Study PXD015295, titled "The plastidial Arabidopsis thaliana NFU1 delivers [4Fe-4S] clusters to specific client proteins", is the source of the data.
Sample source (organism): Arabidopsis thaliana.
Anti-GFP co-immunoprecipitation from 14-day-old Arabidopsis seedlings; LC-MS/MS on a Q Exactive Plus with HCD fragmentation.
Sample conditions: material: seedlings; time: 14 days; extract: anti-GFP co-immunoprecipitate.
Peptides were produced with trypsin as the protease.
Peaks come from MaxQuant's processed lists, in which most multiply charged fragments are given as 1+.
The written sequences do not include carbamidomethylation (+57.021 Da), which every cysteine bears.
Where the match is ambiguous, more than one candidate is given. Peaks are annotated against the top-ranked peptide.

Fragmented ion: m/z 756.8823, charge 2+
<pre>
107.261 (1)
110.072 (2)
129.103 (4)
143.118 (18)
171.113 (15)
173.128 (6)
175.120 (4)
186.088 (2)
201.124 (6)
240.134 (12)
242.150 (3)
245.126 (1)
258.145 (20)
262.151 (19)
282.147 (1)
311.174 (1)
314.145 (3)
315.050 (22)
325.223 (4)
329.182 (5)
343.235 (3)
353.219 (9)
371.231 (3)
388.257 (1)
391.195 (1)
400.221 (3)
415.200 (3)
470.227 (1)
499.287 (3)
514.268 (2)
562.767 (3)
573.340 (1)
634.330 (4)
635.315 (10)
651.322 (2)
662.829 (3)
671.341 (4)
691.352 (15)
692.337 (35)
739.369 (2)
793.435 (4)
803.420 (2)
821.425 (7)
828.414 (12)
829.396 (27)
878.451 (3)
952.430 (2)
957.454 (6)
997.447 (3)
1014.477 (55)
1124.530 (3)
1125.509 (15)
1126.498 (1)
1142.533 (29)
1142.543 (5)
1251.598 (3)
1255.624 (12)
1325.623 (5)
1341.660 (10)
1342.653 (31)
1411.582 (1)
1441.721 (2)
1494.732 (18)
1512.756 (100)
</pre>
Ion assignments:
110.072 immonium H
143.118 a2
171.113 b2
173.128 internal SL-CO
175.120 y1
186.088 internal QG
201.124 internal SL
240.134 b3-H2O
242.150 internal LQ
245.126 y2-NH3
258.145 b3
262.151 y2
311.174 internal SLQ-H2O
314.145 internal QGQ
329.182 internal SLQ
343.235 a4
353.219 b4-H2O
371.231 b4
391.195 y3
415.200 y7++
470.227 y8-H2O++
499.287 b5
562.767 y10-H2O++
635.315 y5
662.829 y12-H2O++
692.337 y6
793.435 a8
803.420 b8-H2O
821.425 b8
829.396 y7
878.451 b9
957.454 y8
997.447 y9-NH3
1014.477 y9
1124.530 y10-H2O
1125.509 y10-NH3
1142.533 y10
1255.624 y11
1325.623 y12-NH3
1342.653 y12
1441.721 y13
1512.756 prec
Plausible peptides:
#1 AVSLQGQHGPFQ[Deamidated]SR [99%]
Modifications: deamidation on Q12; Elemental formula: C65H101N21O21; Theoretical neutral mass: 1511.7481 Da; Precursor mass error: +1.3 ppm; Intensity explained: 81%; Bond coverage: 12 of 13; Neutral mass: 1511.750 Da